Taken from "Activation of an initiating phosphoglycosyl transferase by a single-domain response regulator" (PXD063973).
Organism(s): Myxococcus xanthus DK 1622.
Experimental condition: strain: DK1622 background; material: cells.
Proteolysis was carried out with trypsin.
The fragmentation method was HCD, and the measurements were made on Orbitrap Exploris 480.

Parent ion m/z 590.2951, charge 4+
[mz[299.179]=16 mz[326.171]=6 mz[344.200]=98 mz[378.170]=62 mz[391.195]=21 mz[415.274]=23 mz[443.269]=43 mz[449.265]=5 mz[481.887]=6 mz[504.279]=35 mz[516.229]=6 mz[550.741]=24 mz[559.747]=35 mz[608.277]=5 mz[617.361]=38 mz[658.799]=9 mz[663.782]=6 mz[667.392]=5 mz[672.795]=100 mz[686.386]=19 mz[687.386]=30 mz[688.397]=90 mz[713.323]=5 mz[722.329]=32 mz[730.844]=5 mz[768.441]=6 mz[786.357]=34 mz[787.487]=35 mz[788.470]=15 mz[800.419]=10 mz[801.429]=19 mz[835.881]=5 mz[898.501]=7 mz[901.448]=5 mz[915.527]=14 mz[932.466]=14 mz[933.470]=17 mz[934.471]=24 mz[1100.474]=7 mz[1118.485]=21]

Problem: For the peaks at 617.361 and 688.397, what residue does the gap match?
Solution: Gap: 71.036 | Match: alanine (A) | Residue mass: 71.037

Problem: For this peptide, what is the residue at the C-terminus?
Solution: Arginine, i.e. R.

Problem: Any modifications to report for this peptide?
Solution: No modifications to list.

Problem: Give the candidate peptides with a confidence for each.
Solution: FRTHESDTGSPEVQVALLSER
Assignment confidence: 99%

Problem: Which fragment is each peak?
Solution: 391.195 (y3) | 504.279 (y4) | 617.361 (y5) | 688.397 (y6) | 915.527 (y8) | 516.229 (b9^2+) | 1118.485 (b10) | 559.747 (b10^2+) | 608.277 (b11^2+) | 672.795 (b12^2+) | 722.329 (b13^2+) | 481.887 (b13^3+) | 786.357 (b14^2+) | 898.501 (y8-17) | 449.265 (y8-18^2+) | 1100.474 (b10-18) | 550.741 (b10-18^2+) | 663.782 (b12-18^2+) | 713.323 (b13-18^2+) | 326.171 (int(PEV))

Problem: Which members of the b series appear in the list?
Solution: b9, b10, b11, b12, b13 and b14.